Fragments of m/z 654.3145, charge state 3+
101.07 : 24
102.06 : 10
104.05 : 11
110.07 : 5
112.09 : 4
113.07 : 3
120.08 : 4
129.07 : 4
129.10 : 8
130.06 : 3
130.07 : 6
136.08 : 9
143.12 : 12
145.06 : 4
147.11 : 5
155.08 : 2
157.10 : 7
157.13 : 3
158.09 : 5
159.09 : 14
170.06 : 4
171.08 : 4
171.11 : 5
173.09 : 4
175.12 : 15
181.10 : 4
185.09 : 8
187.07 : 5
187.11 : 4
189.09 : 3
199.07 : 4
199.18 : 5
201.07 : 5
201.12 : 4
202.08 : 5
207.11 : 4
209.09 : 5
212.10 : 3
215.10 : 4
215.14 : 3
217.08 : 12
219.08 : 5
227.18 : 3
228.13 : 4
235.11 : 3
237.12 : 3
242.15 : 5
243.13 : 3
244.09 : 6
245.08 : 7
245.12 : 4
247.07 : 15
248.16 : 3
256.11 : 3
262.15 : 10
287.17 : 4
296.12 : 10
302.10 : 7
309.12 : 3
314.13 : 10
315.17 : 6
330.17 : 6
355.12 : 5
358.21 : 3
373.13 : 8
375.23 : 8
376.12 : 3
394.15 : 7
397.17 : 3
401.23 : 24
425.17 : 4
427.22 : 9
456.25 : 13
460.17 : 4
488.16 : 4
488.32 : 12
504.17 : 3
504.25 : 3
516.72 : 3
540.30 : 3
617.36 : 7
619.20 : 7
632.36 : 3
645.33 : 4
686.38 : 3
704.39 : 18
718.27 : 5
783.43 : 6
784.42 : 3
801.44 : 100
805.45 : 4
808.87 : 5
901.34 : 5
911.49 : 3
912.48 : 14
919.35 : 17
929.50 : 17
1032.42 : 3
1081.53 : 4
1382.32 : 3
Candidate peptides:
* MDEGADVSGGIQPSELISR (0.99)
Chemical formula: C80H133N23O32S | Monoisotopic mass: 1959.9208 Da | Mass error: +0.5 ppm | Share of listed intensity explained: 77%
Peak assignments: y(7) = 801.44; imm(Q) = 101.07; y(7)^2 = 401.23; y(6) = 704.39; b(10) = 919.35; y(8) = 929.50; b(2) = 247.07; y(1) = 175.12; y(8)-NH3 = 912.48; y(8)-H2O^2 = 456.25; GI-CO internal = 143.12; SE internal = 217.08; y(4) = 488.32; imm(M) = 104.05; PSE-H2O internal = 296.12; imm(E) = 102.06; y(2) = 262.15; PSE internal = 314.13; PSEL internal = 427.22; y(3) = 375.23; DEGA internal = 373.13; PS internal = 185.09; DE internal = 245.08; DEG internal = 302.10; PS-CO internal = 157.10; b(6) = 619.20; y(5) = 617.36; SGGI internal = 315.17; y(7)-H2O = 783.43; SEL internal = 330.17; GAD internal = 244.09; LI-CO internal = 199.18; EG internal = 187.07; b(7) = 718.27; GI internal = 171.11; a(2) = 219.08; b(10)-H2O = 901.34; SGG internal = 202.08; y(1)-NH3 = 158.09; IQ internal = 242.15; VS internal = 187.11; GA internal = 129.07; y(2)-NH3 = 245.12; SE-H2O internal = 199.07; DV internal = 215.10; GGI internal = 228.13; IS internal = 201.12; SG internal = 145.06; imm(R-NH3) = 112.09; EL-CO internal = 215.14; LI internal = 227.18; b(3) = 376.12; b(5) = 504.17; EL internal = 243.13; PSELI internal = 540.30; b(11) = 1032.42; y(6)-H2O = 686.38; y(3)-NH3 = 358.21; y(7)-NH3 = 784.42; y(8)-H2O = 911.49; SE-CO internal = 189.09

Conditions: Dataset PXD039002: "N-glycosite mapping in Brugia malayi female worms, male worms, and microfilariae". Biological source: Brugia malayi. Conditions of this sample: material: whole worms; time: adult male; treatment: PNGase F deglycosylation in 18O water; extract: total tryptic peptides (no enrichment). Digestion protease: trypsin. Instrument for these spectra: Q Exactive.